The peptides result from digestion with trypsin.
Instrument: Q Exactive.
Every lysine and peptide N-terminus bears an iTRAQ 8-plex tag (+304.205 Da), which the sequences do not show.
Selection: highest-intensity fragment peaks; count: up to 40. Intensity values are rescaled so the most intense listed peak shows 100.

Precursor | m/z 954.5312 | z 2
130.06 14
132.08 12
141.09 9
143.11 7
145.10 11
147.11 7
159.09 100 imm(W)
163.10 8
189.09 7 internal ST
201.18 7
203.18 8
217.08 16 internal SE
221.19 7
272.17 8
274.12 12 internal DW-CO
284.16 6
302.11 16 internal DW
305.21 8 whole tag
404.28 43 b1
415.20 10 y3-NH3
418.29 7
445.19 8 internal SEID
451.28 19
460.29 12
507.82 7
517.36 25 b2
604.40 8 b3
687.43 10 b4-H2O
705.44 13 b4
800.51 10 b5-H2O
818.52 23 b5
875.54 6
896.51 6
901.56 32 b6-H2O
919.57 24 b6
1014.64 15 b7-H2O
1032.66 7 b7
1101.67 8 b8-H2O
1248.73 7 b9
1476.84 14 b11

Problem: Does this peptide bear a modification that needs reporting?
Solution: No modification to report.

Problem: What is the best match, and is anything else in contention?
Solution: VISTLTISEIDWLN [confident, 99%]

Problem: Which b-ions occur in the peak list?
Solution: b1, b2, b3, b4, b5, b6, b7, b9 and b11.

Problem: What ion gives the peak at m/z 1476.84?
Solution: m/z 1476.84, ion b11, the first 11 residues (VISTLTISEID), charge 1+.